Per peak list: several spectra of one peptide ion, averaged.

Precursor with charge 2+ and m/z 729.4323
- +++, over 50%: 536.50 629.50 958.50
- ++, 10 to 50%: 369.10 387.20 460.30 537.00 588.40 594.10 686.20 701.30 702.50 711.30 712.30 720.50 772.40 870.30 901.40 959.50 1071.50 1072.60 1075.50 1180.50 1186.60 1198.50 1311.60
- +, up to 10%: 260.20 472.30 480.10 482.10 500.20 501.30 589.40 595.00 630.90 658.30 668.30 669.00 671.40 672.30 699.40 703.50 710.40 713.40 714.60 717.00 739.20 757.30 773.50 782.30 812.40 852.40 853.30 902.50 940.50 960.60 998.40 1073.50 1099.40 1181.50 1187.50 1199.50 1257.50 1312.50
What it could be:
#1 SLADIGEALKTVLK | 0.99
Molecular formula: C65H116N16O21; Theoretical neutral mass: 1456.8501 Da; Share of listed intensity explained: 73%; Cleavages seen: 12 of 13; From protein: Succinate--CoA ligase [ADP-forming] subunit alpha (sucD, P0AGE9); Species: Escherichia coli; Order not fixed by the main ion series: S1-L2
Explained peaks:
m/z 958.50: y9
m/z 629.50: y12(2+)
m/z 536.50: y10(2+)
m/z 959.50: y9 iso1
m/z 720.50: p-H2O(2+)
m/z 1071.50: y10
m/z 772.40: y7
m/z 588.40: y5
m/z 460.30: y4
m/z 387.20: b4 or y7(2+)
m/z 701.30: y6
m/z 1311.60: b13
m/z 1198.50: b12
m/z 870.30: b9
m/z 901.40: y8
m/z 1072.60: y10 iso1
m/z 686.20: b7
m/z 1180.50: b12-H2O
m/z 369.10: b4-H2O
m/z 1186.60: y11
m/z 1257.50: y12
m/z 500.20: b5
m/z 852.40: b9-H2O
m/z 773.50: y7 iso1
m/z 1312.50: b13 iso1
m/z 757.30: b8
m/z 658.30: a7
m/z 998.40: b10
m/z 482.10: b5-H2O
m/z 260.20: y2
m/z 1199.50: b12 iso1
m/z 940.50: y9-H2O
m/z 902.50: y8 iso1
m/z 1099.40: b11
m/z 589.40: y5 iso1
m/z 1187.50: y11 iso1
m/z 739.20: b8-H2O

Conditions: The sample originates from Escherichia coli. For these spectra the fragmentation method was CID. Fragment tolerance: 0.5 m/z.